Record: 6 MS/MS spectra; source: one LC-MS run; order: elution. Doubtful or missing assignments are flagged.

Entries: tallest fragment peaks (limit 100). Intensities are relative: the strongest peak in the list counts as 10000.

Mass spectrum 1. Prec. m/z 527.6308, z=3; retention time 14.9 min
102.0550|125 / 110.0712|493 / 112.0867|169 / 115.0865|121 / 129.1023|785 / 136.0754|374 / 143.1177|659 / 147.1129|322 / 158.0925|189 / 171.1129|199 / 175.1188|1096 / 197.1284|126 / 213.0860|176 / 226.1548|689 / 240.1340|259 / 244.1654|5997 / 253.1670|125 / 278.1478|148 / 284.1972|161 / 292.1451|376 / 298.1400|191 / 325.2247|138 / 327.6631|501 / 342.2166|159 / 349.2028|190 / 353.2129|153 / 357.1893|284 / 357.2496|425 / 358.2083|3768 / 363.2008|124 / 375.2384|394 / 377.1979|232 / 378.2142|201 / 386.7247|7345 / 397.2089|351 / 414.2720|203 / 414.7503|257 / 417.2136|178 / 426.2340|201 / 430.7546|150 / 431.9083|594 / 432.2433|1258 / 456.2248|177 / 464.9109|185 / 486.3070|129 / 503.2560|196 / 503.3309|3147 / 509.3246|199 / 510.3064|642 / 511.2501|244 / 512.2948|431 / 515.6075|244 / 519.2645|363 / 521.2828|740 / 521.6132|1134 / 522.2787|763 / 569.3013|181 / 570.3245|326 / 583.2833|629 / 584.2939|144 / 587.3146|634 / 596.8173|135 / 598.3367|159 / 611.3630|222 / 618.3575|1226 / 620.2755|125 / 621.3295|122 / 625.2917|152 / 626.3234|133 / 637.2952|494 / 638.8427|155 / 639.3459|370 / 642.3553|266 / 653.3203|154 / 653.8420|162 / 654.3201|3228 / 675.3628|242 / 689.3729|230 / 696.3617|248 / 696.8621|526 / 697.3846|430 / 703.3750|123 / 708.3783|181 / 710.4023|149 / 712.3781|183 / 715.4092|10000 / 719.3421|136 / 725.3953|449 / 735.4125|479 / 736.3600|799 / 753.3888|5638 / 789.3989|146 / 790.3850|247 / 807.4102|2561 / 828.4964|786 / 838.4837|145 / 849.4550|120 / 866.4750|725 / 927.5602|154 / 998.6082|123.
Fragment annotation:
147.11,y1
503.33,y4
618.36,y5
715.41,y6
358.21,y6^2
828.50,y7
414.75,y7^2
927.56,y8
998.61,y9
357.19,b3
583.28,b5
292.15,b5^2
654.32,b6
327.66,b6^2
753.39,b7
377.20,b7^2
866.48,b8
129.10,y1-18
486.31,y4-17
349.20,y6-18^2
637.30,b6-17
736.36,b7-17
626.32,a6
725.40,a7
838.48,a8
143.12,int(AV-28)
171.11,int(AV)
213.09,int(PD)
284.20,int(AVI)
298.14,int(PEA)
397.21,int(PEAV)
569.30,int(PDSRL)
102.06,immonium E
112.09,immonium R-17
Best hit: KNNPEAVIPDSRLK (99%)
Molecular formula: C68H117N21O22
Monoisotopic mass: 1579.8682 Da
Error: +1.5 ppm
Bond coverage: 8 of 13
Order taken from the database: K1-N3, P4-E5, S11-L13

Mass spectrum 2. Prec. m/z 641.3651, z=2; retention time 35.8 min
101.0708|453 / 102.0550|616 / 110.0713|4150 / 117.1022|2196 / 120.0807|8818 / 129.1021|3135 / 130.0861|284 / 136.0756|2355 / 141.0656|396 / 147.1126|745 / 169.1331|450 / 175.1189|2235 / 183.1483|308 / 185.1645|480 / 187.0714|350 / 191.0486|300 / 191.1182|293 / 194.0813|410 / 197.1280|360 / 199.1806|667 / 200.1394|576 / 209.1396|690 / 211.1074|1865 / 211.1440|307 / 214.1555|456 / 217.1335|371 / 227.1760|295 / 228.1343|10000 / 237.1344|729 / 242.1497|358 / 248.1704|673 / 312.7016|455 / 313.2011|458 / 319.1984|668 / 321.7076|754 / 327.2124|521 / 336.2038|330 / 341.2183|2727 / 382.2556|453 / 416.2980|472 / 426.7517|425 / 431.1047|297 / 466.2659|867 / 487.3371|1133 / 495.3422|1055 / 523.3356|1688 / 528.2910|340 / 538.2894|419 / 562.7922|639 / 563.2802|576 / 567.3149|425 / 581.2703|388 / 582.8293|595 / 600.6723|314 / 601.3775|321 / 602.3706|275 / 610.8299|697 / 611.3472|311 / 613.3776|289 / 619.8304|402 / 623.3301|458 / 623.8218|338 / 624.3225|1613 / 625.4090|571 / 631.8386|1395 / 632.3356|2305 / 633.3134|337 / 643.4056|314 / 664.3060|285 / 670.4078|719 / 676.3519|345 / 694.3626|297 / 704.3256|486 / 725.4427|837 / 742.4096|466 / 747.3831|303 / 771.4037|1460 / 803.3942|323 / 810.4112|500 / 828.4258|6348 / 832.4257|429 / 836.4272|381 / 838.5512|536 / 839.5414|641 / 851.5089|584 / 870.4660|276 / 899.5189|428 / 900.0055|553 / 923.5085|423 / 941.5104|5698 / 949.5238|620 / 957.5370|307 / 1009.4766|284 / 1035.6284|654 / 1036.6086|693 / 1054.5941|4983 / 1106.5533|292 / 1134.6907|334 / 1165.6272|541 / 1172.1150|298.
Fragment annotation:
147.11,y1
319.20,y3
466.27,y4
567.31,y5
771.40,y7
828.43,y8
941.51,y9
1054.59,y10
228.13,b2
341.22,b3
129.10,y1-18
130.09,y1-17
810.41,y8-18
1165.63,y11-17
582.83,y11-18^2
211.11,b2-17
200.14,a2
199.18,int(II-28)
214.16,int(QI-28)
227.18,int(II)
242.15,int(QI)
101.07,immonium Q
120.08,immonium F
Best hit: VQIIGFGTFATK (99%)
Molecular formula: C61H96N14O16
Monoisotopic mass: 1280.7129 Da
Error: +2.2 ppm
Bond coverage: 8 of 11
Order taken from the database: V1-Q2, F6-G7, A10-T11

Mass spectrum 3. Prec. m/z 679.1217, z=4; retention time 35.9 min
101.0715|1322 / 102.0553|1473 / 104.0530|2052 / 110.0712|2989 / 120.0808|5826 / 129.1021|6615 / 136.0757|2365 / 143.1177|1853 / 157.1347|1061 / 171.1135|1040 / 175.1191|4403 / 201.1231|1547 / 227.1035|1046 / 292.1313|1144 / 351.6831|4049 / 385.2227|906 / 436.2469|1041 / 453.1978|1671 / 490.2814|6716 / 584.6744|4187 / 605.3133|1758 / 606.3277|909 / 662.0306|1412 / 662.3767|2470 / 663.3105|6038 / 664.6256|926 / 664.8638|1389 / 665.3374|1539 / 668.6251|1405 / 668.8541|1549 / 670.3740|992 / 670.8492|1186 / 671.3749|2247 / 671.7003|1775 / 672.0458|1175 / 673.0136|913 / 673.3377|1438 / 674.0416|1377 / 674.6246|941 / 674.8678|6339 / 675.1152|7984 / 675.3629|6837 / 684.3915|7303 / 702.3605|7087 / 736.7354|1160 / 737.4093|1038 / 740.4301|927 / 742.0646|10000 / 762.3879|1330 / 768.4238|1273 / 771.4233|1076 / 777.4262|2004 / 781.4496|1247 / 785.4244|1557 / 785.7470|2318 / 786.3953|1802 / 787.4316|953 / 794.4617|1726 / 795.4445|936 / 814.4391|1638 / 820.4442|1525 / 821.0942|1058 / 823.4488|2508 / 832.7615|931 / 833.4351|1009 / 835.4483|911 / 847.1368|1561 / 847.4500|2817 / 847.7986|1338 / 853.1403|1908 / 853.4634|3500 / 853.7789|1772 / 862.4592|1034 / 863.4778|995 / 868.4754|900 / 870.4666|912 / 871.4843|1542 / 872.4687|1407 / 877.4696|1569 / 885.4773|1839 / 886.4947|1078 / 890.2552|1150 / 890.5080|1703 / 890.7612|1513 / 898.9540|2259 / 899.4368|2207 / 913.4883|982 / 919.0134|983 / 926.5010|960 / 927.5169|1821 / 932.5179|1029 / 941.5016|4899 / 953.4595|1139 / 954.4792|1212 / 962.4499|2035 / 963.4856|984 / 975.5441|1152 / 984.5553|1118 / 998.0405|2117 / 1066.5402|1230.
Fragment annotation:
175.12,y1
490.28,y4
605.31,y5
702.36,y6
351.68,y6^2
872.47,y8
584.67,y16^3
684.39,y19^3
385.22,b3
663.31,b5
762.39,b6
962.45,b8
671.37,b18^3
742.06,b20^3
785.75,b21^3
823.45,b22^3
932.52,y17-17^2
120.08,b2-17^2
877.47,b15-17^2
941.50,b17-17^2
998.04,b18-17^2
674.62,parent-18^4
674.87,parent-17^4
143.12,int(VA-28)
171.11,int(VA)
101.07,immonium Q
102.06,immonium E
104.05,immonium M
136.08,immonium Y
675.12,parent-17^4 13C
675.36,parent-17^4 13C2
Best hit: RVEYDVAEAQRRILAAGLPDMLAR (99%)
Molecular formula: C117H197N37O35S
Monoisotopic mass: 2712.4494 Da
Error: +3.1 ppm
Bond coverage: 11 of 23
Order taken from the database: R1-E3, Y4-D5, A7-E8, A9-A16, G17-L18

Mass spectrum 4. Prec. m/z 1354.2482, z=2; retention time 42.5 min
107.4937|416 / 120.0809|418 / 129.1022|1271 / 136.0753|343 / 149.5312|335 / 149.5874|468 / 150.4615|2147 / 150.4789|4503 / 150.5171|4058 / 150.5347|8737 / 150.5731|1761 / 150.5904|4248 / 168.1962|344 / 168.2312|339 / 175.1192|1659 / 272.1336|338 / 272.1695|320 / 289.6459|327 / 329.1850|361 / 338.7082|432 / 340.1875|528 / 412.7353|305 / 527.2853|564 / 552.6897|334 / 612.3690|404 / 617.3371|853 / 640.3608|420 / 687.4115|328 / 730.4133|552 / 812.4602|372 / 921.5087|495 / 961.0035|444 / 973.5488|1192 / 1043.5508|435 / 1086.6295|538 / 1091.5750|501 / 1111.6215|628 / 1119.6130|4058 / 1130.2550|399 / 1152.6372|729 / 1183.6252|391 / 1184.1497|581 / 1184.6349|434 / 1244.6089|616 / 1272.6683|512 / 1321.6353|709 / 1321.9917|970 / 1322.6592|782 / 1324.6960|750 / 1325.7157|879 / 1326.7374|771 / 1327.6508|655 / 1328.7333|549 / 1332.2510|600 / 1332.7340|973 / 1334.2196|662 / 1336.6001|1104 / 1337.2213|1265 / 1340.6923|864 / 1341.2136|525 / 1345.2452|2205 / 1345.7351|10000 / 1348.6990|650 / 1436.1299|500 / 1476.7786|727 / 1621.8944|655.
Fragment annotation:
175.12,y1
617.34,y5
730.41,y6
973.55,y9
1086.63,y10
1328.73,y12
1119.61,y20^2
1184.15,y21^2
527.29,b5
640.36,b6
1152.64,b10
1621.89,b14
272.13,y2-17
812.46,y7-17
1183.63,y11-17
612.37,a6
1345.25,parent-18^2
1345.74,parent-17^2
329.19,int(LSQ)
1184.63,y11-17 13C
Best hit: LINEGILNRENIQNLGSVLSQINR (45%); alternatively LINEGILNRENLQNLGSVLSQINR (45%)
The sequence fits with Ile and with Leu.

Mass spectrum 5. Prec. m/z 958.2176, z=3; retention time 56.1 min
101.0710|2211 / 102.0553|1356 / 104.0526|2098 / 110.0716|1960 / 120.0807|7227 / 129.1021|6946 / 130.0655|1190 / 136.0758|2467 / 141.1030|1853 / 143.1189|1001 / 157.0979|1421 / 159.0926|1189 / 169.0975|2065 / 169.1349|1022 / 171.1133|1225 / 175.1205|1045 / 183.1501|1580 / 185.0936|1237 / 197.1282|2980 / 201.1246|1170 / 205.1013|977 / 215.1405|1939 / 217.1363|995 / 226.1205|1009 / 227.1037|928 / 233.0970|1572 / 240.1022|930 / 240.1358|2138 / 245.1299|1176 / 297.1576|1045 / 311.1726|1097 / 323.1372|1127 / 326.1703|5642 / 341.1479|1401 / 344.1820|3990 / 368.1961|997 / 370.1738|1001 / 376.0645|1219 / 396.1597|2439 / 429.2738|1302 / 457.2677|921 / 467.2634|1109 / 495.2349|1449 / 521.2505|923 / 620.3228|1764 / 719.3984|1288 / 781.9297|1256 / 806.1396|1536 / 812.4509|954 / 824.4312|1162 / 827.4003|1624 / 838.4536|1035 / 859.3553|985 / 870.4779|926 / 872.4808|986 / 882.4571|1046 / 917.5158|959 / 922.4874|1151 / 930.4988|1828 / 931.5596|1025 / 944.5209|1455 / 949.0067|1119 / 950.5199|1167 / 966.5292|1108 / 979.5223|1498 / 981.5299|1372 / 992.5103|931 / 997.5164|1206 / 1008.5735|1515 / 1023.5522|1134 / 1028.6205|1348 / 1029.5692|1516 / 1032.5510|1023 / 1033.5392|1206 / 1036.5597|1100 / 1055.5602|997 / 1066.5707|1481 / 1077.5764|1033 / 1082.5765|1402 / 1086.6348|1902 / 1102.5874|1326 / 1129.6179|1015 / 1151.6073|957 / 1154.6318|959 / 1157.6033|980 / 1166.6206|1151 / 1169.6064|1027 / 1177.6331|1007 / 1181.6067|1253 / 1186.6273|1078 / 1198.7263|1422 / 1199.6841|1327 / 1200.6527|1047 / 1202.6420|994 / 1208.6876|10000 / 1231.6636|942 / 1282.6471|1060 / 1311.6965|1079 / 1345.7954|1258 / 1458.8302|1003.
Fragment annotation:
931.56,y9
1345.80,y13
1458.83,y14
1008.57,y19^2
1086.63,y21^2
1208.69,y23^2
215.14,b2
344.18,b3
457.27,b4
129.10,y1-18
1199.68,y23-18^2
197.13,b2-18
326.17,b3-18
429.27,a4
102.06,immonium E
120.08,immonium F
Best hit: ITEIPFGVTTEILIDSIVSAAEKGKIK (45%); alternatively ITEIPFGVTTELLIDSIVSAAEKGKIK (45%)
The sequence fits with Ile and with Leu.

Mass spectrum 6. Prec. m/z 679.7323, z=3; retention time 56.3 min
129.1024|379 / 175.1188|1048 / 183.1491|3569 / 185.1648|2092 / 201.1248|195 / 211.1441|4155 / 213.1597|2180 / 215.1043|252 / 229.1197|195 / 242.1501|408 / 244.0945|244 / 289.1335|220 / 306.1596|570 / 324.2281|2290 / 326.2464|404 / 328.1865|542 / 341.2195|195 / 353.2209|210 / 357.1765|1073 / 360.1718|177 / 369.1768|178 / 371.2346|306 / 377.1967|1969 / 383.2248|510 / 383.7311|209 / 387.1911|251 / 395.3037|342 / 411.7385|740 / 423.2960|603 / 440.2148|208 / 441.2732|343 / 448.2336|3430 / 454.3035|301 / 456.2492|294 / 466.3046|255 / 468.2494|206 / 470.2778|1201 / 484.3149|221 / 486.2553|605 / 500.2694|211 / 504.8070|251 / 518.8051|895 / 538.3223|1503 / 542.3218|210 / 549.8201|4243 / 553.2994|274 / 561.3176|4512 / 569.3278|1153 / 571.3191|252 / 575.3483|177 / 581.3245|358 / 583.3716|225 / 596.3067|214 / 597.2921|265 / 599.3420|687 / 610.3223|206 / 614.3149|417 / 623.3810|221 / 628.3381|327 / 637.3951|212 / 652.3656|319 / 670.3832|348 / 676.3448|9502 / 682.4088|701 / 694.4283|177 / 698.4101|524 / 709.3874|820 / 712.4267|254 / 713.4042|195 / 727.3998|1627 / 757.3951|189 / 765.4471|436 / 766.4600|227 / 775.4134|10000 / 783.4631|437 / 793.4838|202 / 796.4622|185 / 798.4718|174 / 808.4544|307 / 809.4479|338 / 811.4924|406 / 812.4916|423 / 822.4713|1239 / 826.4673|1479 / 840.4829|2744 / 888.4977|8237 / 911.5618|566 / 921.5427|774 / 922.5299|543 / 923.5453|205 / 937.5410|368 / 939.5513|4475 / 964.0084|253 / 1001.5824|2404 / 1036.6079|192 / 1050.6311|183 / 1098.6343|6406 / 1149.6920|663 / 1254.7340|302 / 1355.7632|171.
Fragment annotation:
175.12,y1
306.16,y2
377.20,y3
448.23,y4
561.32,y5
676.34,y6
775.41,y7
888.50,y8
1001.58,y9
1098.63,y10
549.82,y10^2
1254.73,y12
1355.76,y13
571.32,y16^3
213.16,b2
326.25,b3
454.30,b4
569.33,b5
682.41,b6
783.46,b7
840.48,b8
939.55,b9
1036.61,b10
1149.69,b11
289.13,y2-17
360.17,y3-17
765.45,b7-18
822.47,b8-18
921.54,b9-18
922.53,b9-17
185.16,a2
812.49,a8
911.56,a9
183.15,int(PL-28)
201.12,int(DL-28)
211.14,int(PL)
215.10,int(VD)
229.12,int(DL)
242.15,int(LQ)
244.09,int(QD)
324.23,int(PLL)
328.19,int(LVD)
341.22,int(VLQ)
357.18,int(LQD)
423.30,int(VPLL)
441.27,int(LLVD)
456.25,int(VLQD)
538.32,int(PLLVD)
Best hit: IVLQDLTGVPLLVDLAAMR (99%)
Molecular formula: C92H161N23O26S
Monoisotopic mass: 2036.1704 Da
Error: +2.3 ppm
Bond coverage: 17 of 18
Order taken from the database: I1-V2

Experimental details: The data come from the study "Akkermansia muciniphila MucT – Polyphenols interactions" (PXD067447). The analysed material came from Akkermansia muciniphila ATCC BAA-835. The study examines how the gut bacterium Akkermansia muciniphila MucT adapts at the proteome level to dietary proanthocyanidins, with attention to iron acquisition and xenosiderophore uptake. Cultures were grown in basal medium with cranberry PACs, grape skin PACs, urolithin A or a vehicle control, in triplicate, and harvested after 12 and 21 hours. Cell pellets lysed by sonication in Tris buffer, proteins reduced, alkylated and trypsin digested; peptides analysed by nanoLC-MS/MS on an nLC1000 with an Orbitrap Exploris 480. Recorded for this sample: strain: MucT (ATCC BAA-835); material: cells; medium: basal medium; treatment: vehicle control; time: 21 h. Cleaved with trypsin. The mass spectrometer used was Orbitrap Exploris 480, with HCD as the fragmentation method.